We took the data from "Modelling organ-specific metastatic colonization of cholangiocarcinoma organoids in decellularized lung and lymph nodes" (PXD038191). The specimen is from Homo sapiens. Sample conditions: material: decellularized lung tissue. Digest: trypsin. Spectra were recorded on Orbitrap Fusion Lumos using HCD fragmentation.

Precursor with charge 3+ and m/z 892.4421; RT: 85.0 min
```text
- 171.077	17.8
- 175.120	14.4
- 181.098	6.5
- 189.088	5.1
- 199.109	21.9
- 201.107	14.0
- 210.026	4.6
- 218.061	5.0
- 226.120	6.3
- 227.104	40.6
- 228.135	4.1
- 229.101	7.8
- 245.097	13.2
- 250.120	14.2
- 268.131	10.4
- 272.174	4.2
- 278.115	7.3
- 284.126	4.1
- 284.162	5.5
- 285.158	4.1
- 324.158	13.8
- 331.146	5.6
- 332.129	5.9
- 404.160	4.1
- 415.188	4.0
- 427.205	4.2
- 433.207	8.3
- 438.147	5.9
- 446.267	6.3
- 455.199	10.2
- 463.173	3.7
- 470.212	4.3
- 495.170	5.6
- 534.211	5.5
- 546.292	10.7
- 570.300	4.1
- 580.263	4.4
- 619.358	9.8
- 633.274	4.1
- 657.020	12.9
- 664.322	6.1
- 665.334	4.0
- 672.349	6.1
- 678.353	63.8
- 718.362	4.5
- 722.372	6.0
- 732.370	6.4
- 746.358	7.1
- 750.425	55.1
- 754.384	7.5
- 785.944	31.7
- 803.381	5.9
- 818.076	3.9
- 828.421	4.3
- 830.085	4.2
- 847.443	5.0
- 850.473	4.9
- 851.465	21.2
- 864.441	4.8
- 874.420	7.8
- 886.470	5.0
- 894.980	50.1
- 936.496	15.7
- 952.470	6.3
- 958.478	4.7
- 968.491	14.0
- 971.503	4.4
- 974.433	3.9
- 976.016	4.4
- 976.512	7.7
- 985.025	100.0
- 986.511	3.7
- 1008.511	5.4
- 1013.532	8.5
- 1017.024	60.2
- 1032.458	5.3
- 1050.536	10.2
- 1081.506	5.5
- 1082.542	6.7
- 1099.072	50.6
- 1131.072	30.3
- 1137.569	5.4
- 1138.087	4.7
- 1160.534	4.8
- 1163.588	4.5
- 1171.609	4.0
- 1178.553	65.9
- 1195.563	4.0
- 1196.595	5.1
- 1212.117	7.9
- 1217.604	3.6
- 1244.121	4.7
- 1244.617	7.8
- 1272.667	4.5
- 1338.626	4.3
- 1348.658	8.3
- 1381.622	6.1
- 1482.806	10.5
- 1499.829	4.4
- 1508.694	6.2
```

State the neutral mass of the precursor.
The neutral mass is 2674.304 Da, from (m/z − 1.00728) × 3.

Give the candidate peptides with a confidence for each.
STPEPMPM[Oxidation]SMAPITGENIRPFISR
Confidence: 90%
Alternatives: STPEPMP[Oxidation]MSMAPITGENIRPFISR [5%]
Too few site-determining ions to place the modification firmly.

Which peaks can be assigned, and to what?
171.077 [b2-H2O] | 175.120 [y1] | 189.088 [b2] | 268.131 [b3-H2O] | 324.158 [int. PEP] | 332.129 [int. PM[Oxidation]S] | 415.188 [b4] | 455.199 [int. PEPM] | 463.173 [int. MPM[Oxidation]S] | 534.211 [int. PM[Oxidation]SMA] | 619.358 [y5] | 750.425 [y13²⁺] | 785.944 [y14²⁺] | 851.465 [y15²⁺] | 886.470 [y16-NH3²⁺] | 894.980 [y16²⁺] | 936.496 [y17-CH4SO²⁺] | 968.491 [y17²⁺] | 985.025 [y18-CH4SO²⁺] | 1008.511 [y18-NH3²⁺] | 1017.024 [y18²⁺] | 1082.542 [y19²⁺] | 1099.072 [y20-CH4SO²⁺] | 1131.072 [y20²⁺] | 1212.117 [y22-CH4SO²⁺] | 1244.121 [y22²⁺] | 1244.617 [y22²⁺ M+1] | 1272.667 [y11-NH3] | 1482.806 [y13-NH3] | 1499.829 [y13]

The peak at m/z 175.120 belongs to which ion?
The identity of the m/z 175.120 peak is y1: the last residue (R), charge 1+.

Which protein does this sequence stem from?
Collagen alpha-1(IV) chain (COL4A1, P02462), residues 1524 to 1547.